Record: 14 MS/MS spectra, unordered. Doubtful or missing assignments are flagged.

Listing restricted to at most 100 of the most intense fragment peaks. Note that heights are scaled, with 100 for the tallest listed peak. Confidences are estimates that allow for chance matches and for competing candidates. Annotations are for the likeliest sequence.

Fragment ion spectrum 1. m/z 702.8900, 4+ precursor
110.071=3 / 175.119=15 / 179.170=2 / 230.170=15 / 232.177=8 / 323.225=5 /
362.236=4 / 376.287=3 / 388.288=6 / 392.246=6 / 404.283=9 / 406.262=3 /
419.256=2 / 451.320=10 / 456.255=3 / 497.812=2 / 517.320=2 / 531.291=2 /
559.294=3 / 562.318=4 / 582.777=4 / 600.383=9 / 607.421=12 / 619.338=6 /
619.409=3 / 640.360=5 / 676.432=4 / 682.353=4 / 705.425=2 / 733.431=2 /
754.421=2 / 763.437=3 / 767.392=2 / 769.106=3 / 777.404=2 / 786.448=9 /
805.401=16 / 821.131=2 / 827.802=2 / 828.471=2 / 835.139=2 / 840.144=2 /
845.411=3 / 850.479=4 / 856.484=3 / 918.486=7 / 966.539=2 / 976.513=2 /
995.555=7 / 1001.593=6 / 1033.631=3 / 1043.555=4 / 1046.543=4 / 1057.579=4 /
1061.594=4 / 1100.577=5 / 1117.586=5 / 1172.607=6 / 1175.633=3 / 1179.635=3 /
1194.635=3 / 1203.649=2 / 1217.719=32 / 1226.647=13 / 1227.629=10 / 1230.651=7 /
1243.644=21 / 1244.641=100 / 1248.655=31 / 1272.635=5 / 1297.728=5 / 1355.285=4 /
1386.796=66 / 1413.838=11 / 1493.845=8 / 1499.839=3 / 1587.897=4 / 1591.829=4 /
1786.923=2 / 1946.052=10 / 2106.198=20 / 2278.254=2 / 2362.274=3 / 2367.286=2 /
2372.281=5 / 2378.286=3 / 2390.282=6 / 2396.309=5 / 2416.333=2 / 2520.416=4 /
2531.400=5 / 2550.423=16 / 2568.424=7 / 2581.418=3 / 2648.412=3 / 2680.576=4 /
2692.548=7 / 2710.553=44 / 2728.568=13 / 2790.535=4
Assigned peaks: y_1 (451.32), y_2 (607.42), y_6 (1033.63), y_6 2+ (517.32), y_8 (1217.72), y_10 (1413.84), y_12 (1587.90), b_1 (406.26), b_9 (1591.83), y_3-NH3 (705.43), b_3-H3PO4 (562.32), b_4-H3PO4 2+ (497.81), b_7-H3PO4 (1297.73), b_9-H3PO4 (1493.85)
Candidates, best first:
1. [+304.2071]-TS[+79.9663]SK[+304.2071]ESSPVPSPTLDRK[+304.2071], 50%
2. [+304.2071]-TSS[+79.9663]K[+304.2071]ESSPVPSPTLDRK[+304.2071], 35%
3. another sequence or form, 15%
The fragments leave the site open.
From protein: Spectrin beta chain, non-erythrocytic 1 (Sptbn1, Q62261); Residues: 2158-2174

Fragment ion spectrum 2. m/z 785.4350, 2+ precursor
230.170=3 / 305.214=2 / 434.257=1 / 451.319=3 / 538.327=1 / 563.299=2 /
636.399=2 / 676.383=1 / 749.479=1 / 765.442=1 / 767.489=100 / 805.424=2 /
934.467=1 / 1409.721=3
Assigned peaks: y_1 (451.32), y_3 (636.40), y_4 (765.44), b_1 (434.26), b_2 (563.30), b_3 (676.38), b_4 (805.42), b_5 (934.47), intact tag (305.21)
Candidates, best first:
1. [+304.2071]-EELEEGQK[+304.2071], 90%
Intensity explained: 13%; Bonds covered: 6 of 7

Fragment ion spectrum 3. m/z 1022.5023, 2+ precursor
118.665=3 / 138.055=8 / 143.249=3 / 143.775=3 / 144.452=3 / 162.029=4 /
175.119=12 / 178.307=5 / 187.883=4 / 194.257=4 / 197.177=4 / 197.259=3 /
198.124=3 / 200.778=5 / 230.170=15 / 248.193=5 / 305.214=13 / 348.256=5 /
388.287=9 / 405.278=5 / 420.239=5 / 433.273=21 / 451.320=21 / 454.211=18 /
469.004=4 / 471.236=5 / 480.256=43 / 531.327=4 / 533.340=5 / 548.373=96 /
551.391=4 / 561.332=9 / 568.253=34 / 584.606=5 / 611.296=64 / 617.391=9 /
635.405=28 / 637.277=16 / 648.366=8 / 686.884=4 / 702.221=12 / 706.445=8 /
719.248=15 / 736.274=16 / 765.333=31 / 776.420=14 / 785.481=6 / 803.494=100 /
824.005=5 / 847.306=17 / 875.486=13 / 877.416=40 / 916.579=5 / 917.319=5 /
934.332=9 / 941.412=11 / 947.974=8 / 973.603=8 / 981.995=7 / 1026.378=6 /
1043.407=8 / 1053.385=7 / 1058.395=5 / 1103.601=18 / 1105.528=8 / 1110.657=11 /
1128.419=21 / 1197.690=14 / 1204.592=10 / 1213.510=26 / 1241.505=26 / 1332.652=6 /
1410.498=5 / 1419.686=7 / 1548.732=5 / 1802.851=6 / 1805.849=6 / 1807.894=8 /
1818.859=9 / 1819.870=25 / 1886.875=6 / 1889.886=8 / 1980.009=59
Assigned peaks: y_1 (451.32), y_2 (548.37), y_3 (635.41), y_4 (706.45), y_5 (803.49), y_6 (916.58), y_7 (973.60), y_8 (1110.66), y_9 (1197.69), b_1 (454.21), b_2 (568.25), b_3 (719.25), b_4 (847.31), b_5 (934.33), b_7 (1128.42), b_8 (1241.51), y_3-H2O (617.39), y_5-H2O (785.48), b_3-NH3 (702.22), b_5-NH3 (917.32), b_6-H2O (1053.39), a_8 (1213.51), intact tag (305.21)
Candidates, best first:
1. [+304.2071]-C[+45.9877]NC[+47.9847]QSHGIPASPK[+304.2071], 40%
2. another sequence or form, 60%

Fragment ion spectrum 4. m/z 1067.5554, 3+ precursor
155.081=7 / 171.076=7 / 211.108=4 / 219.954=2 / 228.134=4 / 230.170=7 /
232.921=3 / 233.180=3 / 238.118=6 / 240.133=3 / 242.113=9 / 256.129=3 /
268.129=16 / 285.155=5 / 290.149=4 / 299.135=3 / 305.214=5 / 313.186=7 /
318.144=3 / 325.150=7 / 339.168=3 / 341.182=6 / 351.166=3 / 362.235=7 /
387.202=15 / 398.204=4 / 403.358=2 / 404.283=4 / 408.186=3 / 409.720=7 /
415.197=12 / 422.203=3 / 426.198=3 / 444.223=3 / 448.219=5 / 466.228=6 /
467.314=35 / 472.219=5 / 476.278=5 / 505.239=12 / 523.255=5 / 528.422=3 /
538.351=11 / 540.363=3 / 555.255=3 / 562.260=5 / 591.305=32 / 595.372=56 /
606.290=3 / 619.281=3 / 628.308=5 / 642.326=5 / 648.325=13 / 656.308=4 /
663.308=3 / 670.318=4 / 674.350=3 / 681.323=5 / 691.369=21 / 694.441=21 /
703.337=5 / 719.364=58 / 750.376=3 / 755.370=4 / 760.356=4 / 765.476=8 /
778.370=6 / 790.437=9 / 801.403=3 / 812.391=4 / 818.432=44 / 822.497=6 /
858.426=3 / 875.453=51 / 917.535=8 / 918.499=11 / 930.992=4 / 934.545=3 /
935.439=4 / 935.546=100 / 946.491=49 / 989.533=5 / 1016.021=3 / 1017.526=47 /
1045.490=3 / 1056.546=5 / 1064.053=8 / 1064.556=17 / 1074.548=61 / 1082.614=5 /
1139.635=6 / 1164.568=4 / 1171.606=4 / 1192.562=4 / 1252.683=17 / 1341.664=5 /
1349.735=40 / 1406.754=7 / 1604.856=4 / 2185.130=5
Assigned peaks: no assignments
Candidates, best first: no reliable match

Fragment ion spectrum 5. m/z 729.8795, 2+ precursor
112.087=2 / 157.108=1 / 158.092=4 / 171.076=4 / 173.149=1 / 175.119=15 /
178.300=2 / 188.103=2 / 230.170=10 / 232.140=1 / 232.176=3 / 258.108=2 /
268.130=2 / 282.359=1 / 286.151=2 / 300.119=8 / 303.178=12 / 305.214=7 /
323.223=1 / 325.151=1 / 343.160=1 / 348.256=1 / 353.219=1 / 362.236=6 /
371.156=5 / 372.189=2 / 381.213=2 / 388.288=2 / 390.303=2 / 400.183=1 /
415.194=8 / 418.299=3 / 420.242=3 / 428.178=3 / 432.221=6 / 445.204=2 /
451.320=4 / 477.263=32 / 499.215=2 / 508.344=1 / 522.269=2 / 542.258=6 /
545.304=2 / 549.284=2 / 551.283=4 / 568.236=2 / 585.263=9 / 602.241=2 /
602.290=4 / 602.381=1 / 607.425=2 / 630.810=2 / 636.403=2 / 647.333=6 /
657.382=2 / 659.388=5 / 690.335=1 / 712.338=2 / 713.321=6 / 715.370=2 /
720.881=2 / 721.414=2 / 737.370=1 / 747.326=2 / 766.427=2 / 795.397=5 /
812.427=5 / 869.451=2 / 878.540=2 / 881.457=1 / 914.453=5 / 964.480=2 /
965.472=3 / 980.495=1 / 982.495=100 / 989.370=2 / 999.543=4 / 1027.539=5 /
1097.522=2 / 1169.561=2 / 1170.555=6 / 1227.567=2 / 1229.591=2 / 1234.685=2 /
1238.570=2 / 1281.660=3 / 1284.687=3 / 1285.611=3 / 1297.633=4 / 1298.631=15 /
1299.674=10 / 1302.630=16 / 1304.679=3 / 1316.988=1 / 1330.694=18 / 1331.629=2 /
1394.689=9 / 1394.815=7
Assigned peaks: y_1 (175.12), y_4 (432.22), y_5 (545.30), y_7 (715.37), y_8 (812.43), y_9 (869.45), y_10 (982.50), y_11 (1097.52), b_1 (362.24), b_2 (477.26), b_4 (647.33), b_7 (914.45), b_8 (1027.54), y_1-H2O (157.11), y_1-NH3 (158.09), y_4-NH3 (415.19), y_8-NH3 (795.40), y_10-H2O (964.48), y_10-NH3 (965.47), a_8 (999.54), precursor-H2O 2+ (720.88), int. P[+15.9949]G (171.08), int. P[+15.9949]GS (258.11), int. P[+15.9949]GP (268.13), int. GPP[+15.9949]G (325.15), int. PP[+15.9949]GL (381.21), int. P[+15.9949]GPP[+15.9949]GL (551.28), immonium R-NH3 (112.09), intact tag (305.21)
Candidates, best first:
1. [+304.2071]-GDP[+15.9949]GPP[+15.9949]GLP[+15.9949]GSR, 75%
2. another sequence or form, 25%

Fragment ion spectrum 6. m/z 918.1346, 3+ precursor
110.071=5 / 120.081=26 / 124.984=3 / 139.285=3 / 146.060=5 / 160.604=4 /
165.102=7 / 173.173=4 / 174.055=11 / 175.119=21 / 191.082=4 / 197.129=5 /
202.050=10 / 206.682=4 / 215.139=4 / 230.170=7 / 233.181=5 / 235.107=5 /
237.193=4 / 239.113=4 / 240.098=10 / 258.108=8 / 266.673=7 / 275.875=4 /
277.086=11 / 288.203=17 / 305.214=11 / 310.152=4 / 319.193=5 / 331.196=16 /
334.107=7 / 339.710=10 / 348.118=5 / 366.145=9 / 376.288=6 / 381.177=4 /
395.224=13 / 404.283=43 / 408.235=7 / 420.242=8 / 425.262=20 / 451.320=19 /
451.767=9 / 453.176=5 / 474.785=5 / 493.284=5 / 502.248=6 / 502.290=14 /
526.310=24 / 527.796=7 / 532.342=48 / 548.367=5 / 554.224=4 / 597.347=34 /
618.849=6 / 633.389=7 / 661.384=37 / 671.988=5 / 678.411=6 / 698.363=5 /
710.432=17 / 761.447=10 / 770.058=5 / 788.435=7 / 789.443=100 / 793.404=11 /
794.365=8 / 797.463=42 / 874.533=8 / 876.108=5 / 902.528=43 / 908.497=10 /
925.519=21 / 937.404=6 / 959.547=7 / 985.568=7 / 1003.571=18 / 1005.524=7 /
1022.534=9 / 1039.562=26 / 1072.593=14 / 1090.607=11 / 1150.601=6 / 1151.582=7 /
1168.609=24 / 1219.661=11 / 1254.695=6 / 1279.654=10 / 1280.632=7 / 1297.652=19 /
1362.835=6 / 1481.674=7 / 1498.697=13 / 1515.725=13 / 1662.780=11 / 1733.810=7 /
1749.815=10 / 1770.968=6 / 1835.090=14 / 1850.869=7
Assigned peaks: y_1 (175.12), y_2 (288.20), y_3 (425.26), y_4 (526.31), y_5 (597.35), y_6 (710.43), y_7 (797.46), y_8 (925.52), y_9 (1039.56), y_10 (1168.61), y_11 (1297.65), y_12 (1515.73), y_13 (1662.78), y_14 (1749.82), y_15 (1850.87), b_1 (404.28), b_2 (532.34), b_3 (661.38), b_4 (789.44), b_5 (902.53), b_6 (1003.57), b_7 (1090.61), y_3-NH3 (408.24), y_8-NH3 (908.50), y_9-NH3 (1022.53), y_10-H2O (1150.60), y_10-NH3 (1151.58), y_11-NH3 (1280.63), y_12-NH3 (1498.70), b_6-H2O (985.57), b_7-H2O (1072.59), b_8-H2O (1219.66), a_1 (376.29), a_3 (633.39), a_4 (761.45), a_5 (874.53), int. LT-H2O (197.13), int. LT (215.14), int. SF (235.11), int. TH (239.11), int. QE-H2O (240.10), int. QE (258.11), int. ATH (310.15), int. W[+31.9898]E (348.12), int. FW[+31.9898] (366.15), int. SFW[+31.9898] (453.18), int. TSFW[+31.9898] (554.22), immonium H (110.07), immonium F (120.08), intact tag (305.21)
Candidates, best first:
1. [+304.2071]-VQEQLTSFW[+31.9898]EENQSLATHIR, 90%
Intensity explained: 70%; Bonds covered: 19 of 19

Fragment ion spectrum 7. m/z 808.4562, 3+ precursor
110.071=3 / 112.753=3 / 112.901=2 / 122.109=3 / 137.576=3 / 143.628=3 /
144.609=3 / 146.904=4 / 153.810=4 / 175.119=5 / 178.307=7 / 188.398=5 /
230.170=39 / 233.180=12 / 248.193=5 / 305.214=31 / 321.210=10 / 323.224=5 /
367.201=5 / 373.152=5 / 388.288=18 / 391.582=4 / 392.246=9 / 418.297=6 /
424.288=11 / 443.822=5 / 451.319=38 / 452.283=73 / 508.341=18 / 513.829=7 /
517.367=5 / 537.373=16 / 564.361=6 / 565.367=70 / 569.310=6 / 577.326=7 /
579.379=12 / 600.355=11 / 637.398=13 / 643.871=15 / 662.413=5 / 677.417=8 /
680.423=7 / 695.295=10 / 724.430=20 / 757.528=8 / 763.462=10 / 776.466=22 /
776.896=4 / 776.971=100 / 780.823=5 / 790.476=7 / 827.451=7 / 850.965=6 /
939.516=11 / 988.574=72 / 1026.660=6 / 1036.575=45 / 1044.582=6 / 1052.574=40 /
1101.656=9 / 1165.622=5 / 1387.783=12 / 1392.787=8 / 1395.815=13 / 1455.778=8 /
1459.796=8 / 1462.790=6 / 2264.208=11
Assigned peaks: y_1 (451.32), y_2 (637.40), y_3 (724.43), y_6 (939.52), y_7 (1036.58), y_8 2+ (569.31), b_1 (392.25), b_3 (577.33), b_5 2+ (600.36), b_6 2+ (643.87), b_7 (1387.78), intact tag (305.21)
Candidates, best first:
1. [+304.2071]-SANK[+304.2071]W[+3.9949]STPSGASWK[+304.2071], 90%
Intensity explained: 22%; Bonds covered: 9 of 13; From protein: Peroxisomal bifunctional enzyme (Ehhadh, Q9DBM2); Residues: 275-288

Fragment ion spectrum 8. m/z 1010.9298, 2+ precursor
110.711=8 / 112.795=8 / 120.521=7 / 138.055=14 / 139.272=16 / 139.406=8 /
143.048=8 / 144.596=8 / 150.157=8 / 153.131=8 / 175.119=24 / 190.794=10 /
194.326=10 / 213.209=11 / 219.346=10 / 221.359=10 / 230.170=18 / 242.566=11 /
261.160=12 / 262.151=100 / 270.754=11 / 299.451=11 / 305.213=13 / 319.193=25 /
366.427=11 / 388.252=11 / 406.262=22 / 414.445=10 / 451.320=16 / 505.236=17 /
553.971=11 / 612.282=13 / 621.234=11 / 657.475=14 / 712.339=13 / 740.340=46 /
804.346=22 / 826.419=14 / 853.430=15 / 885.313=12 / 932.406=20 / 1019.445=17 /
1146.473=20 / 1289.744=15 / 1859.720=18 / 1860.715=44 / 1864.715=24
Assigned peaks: y_1 (175.12), y_2 (262.15), y_4 (505.24), y_7 (804.35), y_9 (932.41), y_10 (1019.45), b_1 (406.26), b_3 (612.28), b_4 (740.34), b_5 (853.43), b_8 (1146.47), a_4 (712.34), intact tag (305.21)
Candidates, best first:
1. [+304.2071]-TC[+45.9877]GQIC[+45.9877]SGAP[+15.9949]GEQDSR, 40%
2. another sequence or form, 60%

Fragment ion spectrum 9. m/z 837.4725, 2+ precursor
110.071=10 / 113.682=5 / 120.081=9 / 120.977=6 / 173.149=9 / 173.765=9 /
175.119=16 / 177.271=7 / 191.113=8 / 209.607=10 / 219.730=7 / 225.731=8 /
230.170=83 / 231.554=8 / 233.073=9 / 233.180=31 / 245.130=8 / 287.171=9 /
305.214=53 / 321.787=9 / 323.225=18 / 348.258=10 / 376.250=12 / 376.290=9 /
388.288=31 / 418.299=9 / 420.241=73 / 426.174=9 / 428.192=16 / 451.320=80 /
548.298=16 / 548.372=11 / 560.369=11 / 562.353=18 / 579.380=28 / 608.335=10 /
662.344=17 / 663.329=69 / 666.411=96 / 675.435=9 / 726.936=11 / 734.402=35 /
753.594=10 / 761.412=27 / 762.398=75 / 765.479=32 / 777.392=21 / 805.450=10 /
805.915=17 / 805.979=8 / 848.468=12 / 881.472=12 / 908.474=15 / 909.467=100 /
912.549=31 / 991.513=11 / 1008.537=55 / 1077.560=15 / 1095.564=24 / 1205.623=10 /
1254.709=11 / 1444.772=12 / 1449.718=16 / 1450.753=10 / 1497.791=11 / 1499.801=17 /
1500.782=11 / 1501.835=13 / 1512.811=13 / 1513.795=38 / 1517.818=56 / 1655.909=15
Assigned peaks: y_1 (451.32), y_2 (579.38), y_3 (666.41), y_4 (765.48), y_5 (912.55), y_8 (1254.71), b_1 (420.24), b_2 (548.30), b_3 (663.33), b_4 (762.40), b_5 (909.47), b_6 (1008.54), b_7 (1095.56), y_2-NH3 (562.35), b_6-NH3 (991.51), b_7-H2O (1077.56), b_8-H2O (1205.62), a_4 (734.40), a_5 (881.47), immonium F (120.08), intact tag (305.21)
Candidates, best first:
1. [+304.2071]-DQN[+0.9840]VFVSQK[+304.2071], 98%
Intensity explained: 53%; Bonds covered: 8 of 8; From protein: Collagen alpha-3(VI) chain (Col6a3, E9PWQ3); Residues: 1845-1853

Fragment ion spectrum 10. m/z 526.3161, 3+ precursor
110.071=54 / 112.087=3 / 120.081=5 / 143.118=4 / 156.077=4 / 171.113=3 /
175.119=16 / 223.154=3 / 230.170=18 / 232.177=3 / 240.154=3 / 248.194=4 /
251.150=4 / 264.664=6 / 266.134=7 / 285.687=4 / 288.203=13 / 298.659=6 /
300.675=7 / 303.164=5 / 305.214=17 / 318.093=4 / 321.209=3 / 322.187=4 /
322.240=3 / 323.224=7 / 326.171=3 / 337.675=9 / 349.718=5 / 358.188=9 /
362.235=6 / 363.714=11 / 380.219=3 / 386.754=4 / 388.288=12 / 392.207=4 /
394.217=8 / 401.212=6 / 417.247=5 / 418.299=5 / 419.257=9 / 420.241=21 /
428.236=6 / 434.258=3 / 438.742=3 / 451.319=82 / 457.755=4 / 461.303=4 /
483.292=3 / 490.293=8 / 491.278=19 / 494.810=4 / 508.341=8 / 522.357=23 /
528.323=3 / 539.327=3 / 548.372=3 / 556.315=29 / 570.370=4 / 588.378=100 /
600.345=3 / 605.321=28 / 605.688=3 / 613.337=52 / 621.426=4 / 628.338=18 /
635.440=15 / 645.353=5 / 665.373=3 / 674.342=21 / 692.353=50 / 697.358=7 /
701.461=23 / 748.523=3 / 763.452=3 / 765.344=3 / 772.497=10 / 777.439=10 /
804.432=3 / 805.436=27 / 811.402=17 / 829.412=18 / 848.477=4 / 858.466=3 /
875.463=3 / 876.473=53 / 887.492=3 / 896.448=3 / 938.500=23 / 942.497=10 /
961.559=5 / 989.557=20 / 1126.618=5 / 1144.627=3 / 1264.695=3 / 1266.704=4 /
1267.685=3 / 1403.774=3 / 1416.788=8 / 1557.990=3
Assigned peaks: y_1 (451.32), y_2 (588.38), y_3 (701.46), y_4 (772.50), y_4 2+ (386.75), b_1 (362.24), b_2 (490.29), b_3 (605.32), b_4 (692.35), b_5 (805.44), b_6 (876.47), b_7 (989.56), b_8 (1126.62), y_2-H2O (570.37), b_4-H2O (674.34), b_6-H2O (858.47), a_5 (777.44), a_6 (848.48), a_7 (961.56), int. LH-CO (223.15), int. LH (251.15), int. ALH (322.19), immonium H (110.07), intact tag (305.21)
Candidates, best first:
1. [+304.2071]-GQN[+0.9840]SLALHK[+304.2071], 75%
2. [+304.2071]-GQ[+0.9840]NSLALHK[+304.2071], 25%
The fragments leave the site open.
From protein: Ras-related protein Ral-A (Rala, P63321); Residues: 8-16

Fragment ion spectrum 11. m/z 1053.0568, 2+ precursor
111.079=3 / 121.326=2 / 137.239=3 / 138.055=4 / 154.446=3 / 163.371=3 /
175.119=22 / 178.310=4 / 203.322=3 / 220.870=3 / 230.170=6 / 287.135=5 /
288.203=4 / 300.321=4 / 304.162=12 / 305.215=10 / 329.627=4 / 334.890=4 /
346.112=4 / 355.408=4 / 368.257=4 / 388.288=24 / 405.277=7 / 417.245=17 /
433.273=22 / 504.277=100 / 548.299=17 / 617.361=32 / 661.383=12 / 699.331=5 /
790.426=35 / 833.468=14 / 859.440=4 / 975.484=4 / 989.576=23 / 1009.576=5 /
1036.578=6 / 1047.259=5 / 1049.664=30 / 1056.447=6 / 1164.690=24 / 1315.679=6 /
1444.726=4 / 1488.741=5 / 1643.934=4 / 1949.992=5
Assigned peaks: y_1 (175.12), y_2 (304.16), y_3 (417.25), y_4 (504.28), y_5 (617.36), y_6 (1049.66), y_7 (1164.69), y_8 (1315.68), y_9 (1444.73), b_1 (433.27), b_2 (548.30), b_3 (661.38), b_4 (790.43), b_6 (1056.45), b_7 (1488.74), y_2-NH3 (287.14), a_1 (405.28), int. C[+47.9847]DK[+304.2071] (699.33), intact tag (305.22)
Candidates, best first:
1. [+304.2071]-QDLEC[+47.9847]DK[+304.2071]ISLER, 40%
2. another sequence or form, 60%

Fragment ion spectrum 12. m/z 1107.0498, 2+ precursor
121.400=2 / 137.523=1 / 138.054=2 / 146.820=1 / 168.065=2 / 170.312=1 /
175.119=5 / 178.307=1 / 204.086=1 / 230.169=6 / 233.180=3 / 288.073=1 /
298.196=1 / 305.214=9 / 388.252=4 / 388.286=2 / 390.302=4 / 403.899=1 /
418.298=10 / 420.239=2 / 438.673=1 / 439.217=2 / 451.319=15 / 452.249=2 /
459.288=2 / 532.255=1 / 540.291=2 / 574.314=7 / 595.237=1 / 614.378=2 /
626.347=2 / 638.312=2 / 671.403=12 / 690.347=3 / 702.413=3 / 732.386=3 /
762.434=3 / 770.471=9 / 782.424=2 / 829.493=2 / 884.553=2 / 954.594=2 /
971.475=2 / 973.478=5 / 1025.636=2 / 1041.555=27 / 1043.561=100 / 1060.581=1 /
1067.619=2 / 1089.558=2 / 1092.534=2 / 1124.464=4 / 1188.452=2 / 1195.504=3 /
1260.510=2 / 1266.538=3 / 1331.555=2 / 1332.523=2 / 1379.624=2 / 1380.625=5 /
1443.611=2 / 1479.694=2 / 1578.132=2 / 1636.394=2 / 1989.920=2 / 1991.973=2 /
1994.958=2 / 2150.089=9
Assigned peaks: y_1 (451.32), y_2 (614.38), y_3 (671.40), y_4 (770.47), y_6 (954.59), y_7 (1025.64), b_1 (452.25), b_3 (638.31), b_8 (1188.45), b_11 (1443.61), y_9-NH3 2+ (626.35), b_2-CH4SO (459.29), b_3-CH4SO (574.31), b_5-CH4SO (732.39), b_8-CH4SO (1124.46), b_9-CH4SO (1195.50), b_10-CH4SO (1266.54), b_11-CH4SO (1379.62), intact tag (305.21)
Candidates, best first:
1. [+304.2071]-M[+15.9949]ADGTC[+45.9877]QDAAIVGYK[+304.2071], 90%
From protein: Profilin-1 (Pfn1, P62962); Residues: 12-26

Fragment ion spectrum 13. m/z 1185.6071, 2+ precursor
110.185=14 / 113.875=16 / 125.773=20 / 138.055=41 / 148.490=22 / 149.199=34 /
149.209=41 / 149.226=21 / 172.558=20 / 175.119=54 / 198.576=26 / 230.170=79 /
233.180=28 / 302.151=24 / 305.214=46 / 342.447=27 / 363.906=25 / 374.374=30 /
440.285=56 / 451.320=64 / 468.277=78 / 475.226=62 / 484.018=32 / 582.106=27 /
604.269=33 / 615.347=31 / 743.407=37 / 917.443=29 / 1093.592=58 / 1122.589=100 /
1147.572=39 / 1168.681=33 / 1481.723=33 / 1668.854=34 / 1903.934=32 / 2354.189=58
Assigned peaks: y_1 (175.12), y_4 (475.23), y_5 (604.27), y_7 (1093.59), b_1 (468.28), b_2 (615.35), b_3 (743.41), b_6 (1147.57), a_1 (440.29), intact tag (305.21)
Candidates, best first:
1. [+304.2071]-YFQFQEEGK[+304.2071]EGENR via the M+1 peak, 99%
Intensity explained: 35%; Bonds covered: 8 of 13; From protein: Actin-related protein 2/3 complex subunit 2 (Arpc2, Q9CVB6); Residues: 128-141

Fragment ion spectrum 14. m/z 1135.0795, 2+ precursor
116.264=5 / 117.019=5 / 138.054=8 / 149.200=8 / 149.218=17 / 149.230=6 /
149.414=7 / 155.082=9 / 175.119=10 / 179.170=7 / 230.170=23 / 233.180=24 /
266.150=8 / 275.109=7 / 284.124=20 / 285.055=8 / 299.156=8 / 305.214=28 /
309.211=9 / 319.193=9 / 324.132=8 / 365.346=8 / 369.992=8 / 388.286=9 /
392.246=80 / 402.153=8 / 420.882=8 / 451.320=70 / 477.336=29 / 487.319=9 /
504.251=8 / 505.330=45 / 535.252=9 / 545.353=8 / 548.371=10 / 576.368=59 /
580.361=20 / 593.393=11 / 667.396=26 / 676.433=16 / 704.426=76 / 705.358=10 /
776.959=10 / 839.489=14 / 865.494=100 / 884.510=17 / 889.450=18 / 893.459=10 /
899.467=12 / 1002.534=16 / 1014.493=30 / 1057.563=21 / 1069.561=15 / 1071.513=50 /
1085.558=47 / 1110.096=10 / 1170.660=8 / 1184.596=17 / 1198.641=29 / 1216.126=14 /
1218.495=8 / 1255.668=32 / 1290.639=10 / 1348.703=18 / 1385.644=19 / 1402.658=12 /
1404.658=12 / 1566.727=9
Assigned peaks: y_1 (451.32), y_2 (580.36), y_3 (667.40), y_5 (865.49), y_6 (1014.49), y_7 (1071.51), y_8 (1184.60), y_9 (1402.66), b_1 (392.25), b_2 (505.33), b_3 (576.37), b_4 (704.43), b_6 (1085.56), b_7 (1198.64), b_8 (1255.67), b_9 (1404.66), y_9-NH3 (1385.64), b_2-H2O (487.32), a_2 (477.34), a_3 (548.37), a_4 (676.43), a_6 (1057.56), intact tag (305.21)
Candidates, best first:
1. [+304.2071]-SIAQYW[+31.9898]LGC[+45.9877]PTSEK[+304.2071], 40%
2. another sequence or form, 60%

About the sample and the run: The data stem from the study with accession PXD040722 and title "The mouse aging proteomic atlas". Species sampled: Mus musculus. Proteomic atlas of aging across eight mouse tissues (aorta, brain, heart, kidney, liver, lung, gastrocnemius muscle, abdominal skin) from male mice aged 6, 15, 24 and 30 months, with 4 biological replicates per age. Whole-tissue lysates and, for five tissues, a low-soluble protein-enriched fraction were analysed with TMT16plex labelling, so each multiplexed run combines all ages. The enzyme used for digestion was trypsin. The spectra were recorded on Orbitrap Fusion Lumos.